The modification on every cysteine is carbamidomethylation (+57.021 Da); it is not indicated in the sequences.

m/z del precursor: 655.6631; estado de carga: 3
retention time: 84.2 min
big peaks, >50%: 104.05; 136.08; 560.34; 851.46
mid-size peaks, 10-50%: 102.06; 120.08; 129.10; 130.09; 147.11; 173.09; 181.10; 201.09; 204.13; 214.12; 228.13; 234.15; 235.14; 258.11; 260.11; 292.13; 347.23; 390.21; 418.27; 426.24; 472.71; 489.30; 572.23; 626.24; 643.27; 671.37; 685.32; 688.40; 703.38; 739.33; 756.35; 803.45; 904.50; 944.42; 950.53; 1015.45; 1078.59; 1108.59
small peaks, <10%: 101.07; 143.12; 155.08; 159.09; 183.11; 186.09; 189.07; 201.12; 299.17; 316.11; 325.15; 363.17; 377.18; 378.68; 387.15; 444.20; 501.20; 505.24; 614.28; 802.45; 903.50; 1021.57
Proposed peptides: {"INADEAAAMGAVYQAAALSK": "99%"}
Elemental formula: C84H137N23O29S; Monoisotopic mass: 1963.9673 Da; Mass error: +0.1 ppm; Neutral mass: 1963.967 Da
Peak labels:
851.46: y8
136.08: imm Y
560.34: y6
104.05: imm M
688.40: y7
756.35: b8
234.15: y2
950.53: y9
228.13: b2
1078.59: y11
489.30: y5
418.27: y4
292.13: int. YQ
671.37: y7-17
347.23: y3
129.10: y1-18
685.32: b7
147.11: y1
944.42: b10
1015.45: b11
260.11: int. AMG
214.12: int. AAA
739.33: b8-17
130.09: y1-17
102.06: imm E
426.24: y8^2
1021.57: y10
614.28: b6
299.17: b3
316.11: int. ADE
101.07: imm Q
363.17: int. YQA
387.15: int. ADEA
189.07: int. MG
201.12: y4-17^2
186.09: int. NA
Looks chimeric with: AEGFTVEALWGK, charge 2, m/z 654.33; its peaks: b2 201.09, y2 204.13, b3 258.11, y3 390.21, y6 703.38, y8 903.50

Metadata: The sample was sourced from Homo sapiens. Experimental condition: material: bladder tissue; method: LC-MS/MS, Q Exactive HF. Precursors were fragmented using HCD.